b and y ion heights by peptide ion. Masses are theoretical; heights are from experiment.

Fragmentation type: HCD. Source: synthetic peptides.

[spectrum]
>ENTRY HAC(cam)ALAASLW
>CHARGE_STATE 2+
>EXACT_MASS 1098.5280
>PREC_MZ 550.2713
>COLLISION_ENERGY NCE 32
205.097 100 (y(1)), 209.103 10 (b(2)), 277.131 8 (b(5)^2+), 312.650 12 (b(6)^2+),
318.181 20 (y(2)), 348.168 5 (b(7)^2+), 369.134 14 (b(3)), 440.171 27 (b(4)),
553.255 57 (b(5)), 624.292 63 (b(6)), 660.372 6 (y(6)), 695.329 48 (b(7)),
782.361 56 (b(8)), 895.445 15 (b(9))

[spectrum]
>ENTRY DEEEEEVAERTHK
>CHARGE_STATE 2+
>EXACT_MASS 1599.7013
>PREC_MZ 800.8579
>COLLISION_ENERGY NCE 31
147.113 26 (y(1)), 245.077 65 (b(2)), 284.172 23 (y(2)), 374.119 60 (b(3)),
385.219 12 (y(3)), 503.162 44 (b(4)), 541.320 20 (y(4)), 614.302 31 (y(10)^2+),
632.205 23 (b(5)), 670.363 42 (y(5)), 678.823 29 (y(11)^2+), 727.805 27 (b(12)^2+),
741.400 100 (y(6)), 743.344 44 (y(12)^2+), 761.247 20 (b(6)), 840.469 62 (y(7)),
969.511 55 (y(8)), 1098.554 67 (y(9)), 1227.596 31 (y(10)), 1317.544 12 (b(11)),
1356.639 16 (y(11)), 1454.603 19 (b(12))

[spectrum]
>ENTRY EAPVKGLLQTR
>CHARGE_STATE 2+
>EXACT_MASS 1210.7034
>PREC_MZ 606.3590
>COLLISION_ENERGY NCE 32
175.119 4 (y(1)), 201.087 7 (b(2)), 276.167 3 (y(2)), 298.140 7 (b(3)),
397.208 2 (b(4)), 404.225 5 (y(3)), 408.259 32 (y(7)^2+), 457.793 6 (y(8)^2+),
506.319 100 (y(9)^2+), 517.309 10 (y(4)), 525.303 1 (b(5)), 541.838 18 (y(10)^2+),
582.325 1 (b(6)), 630.393 7 (y(5)), 687.415 72 (y(6)), 695.409 1 (b(7)),
808.493 1 (b(8)), 815.510 41 (y(7)), 914.578 10 (y(8)), 1011.631 12 (y(9)),
1037.599 1 (b(10))

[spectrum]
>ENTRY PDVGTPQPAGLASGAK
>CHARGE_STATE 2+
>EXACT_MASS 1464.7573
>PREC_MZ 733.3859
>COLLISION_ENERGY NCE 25
147.113 12 (y(1)), 213.087 24 (b(2)), 312.155 19 (b(3)), 369.177 6 (b(4)),
470.225 42 (b(5)), 498.777 9 (y(11)^2+), 603.346 6 (y(7)), 627.346 13 (y(14)^2+),
695.336 11 (b(7)), 771.436 36 (y(9)), 996.547 100 (y(11)), 1154.616 16 (y(13))

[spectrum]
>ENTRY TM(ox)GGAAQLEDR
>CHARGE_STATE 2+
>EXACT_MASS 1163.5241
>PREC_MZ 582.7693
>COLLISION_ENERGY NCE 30
175.119 8 (y(1)), 249.090 20 (b(2)), 290.146 7 (y(2)), 306.112 4 (b(3)),
330.669 1 (y(5)^2+), 363.133 3 (b(4)), 366.188 1 (y(6)^2+), 419.188 7 (y(3)),
434.170 3 (b(5)), 458.728 1 (y(9)^2+), 505.208 1 (b(6)), 532.273 14 (y(4)),
633.266 1 (b(7)), 660.331 11 (y(5)), 731.368 20 (y(6)), 746.350 1 (b(8)),
802.405 9 (y(7)), 859.427 12 (y(8)), 875.393 1 (b(9)), 916.448 100 (y(9)),
1063.484 2 (y(10))

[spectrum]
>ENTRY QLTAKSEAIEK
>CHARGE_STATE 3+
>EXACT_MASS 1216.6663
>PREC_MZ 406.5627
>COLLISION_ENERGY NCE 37
147.113 100 (y(1)), 242.150 5 (b(2)), 276.155 84 (y(2)), 389.239 33 (y(3)),
402.727 20 (y(7)^2+), 438.245 10 (y(8)^2+), 460.277 51 (y(4)), 488.769 5 (y(9)^2+),
589.319 23 (y(5)), 676.351 98 (y(6)), 804.446 19 (y(7)), 875.483 7 (y(8))